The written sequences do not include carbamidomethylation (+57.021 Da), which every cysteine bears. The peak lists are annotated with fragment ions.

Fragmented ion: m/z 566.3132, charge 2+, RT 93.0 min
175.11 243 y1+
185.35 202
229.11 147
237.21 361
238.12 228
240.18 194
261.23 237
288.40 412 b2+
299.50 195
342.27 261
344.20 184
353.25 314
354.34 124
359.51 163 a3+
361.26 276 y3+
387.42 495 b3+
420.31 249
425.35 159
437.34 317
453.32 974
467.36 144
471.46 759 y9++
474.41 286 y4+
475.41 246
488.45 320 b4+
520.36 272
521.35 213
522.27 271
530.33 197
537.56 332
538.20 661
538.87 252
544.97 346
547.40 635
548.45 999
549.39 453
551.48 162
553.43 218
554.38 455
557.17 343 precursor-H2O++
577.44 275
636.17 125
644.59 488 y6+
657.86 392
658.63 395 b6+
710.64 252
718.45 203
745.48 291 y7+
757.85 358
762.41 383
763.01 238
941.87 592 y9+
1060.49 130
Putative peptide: [Carbamyl]-FPVTGLIEGR
P(correct): 90%
Mass error: +3.0 ppm
From protein: Myomesin-1 (Myom1, Q62234)

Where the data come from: Sample species: Mus musculus. The enzyme used for digestion was trypsin. These are CID spectra acquired on LTQ Orbitrap Elite. Fragments were measured at unit resolution, so match them within 0.5 m/z.